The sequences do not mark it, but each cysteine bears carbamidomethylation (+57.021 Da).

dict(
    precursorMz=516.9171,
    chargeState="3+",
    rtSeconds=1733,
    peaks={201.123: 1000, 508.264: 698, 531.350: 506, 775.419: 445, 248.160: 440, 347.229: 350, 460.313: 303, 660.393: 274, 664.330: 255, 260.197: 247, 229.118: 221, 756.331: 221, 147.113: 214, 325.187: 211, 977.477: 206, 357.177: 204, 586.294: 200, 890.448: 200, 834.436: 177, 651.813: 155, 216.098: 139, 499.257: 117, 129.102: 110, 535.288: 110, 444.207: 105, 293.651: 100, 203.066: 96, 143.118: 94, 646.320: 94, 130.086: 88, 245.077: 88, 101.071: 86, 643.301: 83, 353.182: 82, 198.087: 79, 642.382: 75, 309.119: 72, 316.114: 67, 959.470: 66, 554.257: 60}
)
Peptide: DIQSQSDDEALVTK (99%)
PTMs: none
Calculated mass: 1547.7315 Da
Error: -1.3 ppm
Precursor neutral mass: 1547.729 Da
Labelled peaks: 147.11: y1, 248.16: y2, 347.23: y3, 460.31: y4, 531.35: y5, 660.39: y6, 775.42: y7, 890.45: y8, 977.48: y9, 229.12: b2, 357.18: b3, 444.21: b4, 129.10: y1-18, 130.09: y1-17, 642.38: y6-18, 959.47: y9-18, 651.81: y12-18^2, 554.26: b5-18, 201.12: a2, 198.09: internal QS-18, 203.07: internal SD, 216.10: internal QS, 245.08: internal DE, 316.11: internal DEA, 101.07: immonium Q

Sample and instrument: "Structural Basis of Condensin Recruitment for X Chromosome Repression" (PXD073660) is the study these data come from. The analysed material came from Caenorhabditis elegans. The protein sample was treated with trypsin for digestion. What were the spectra measured on? Orbitrap Ascend.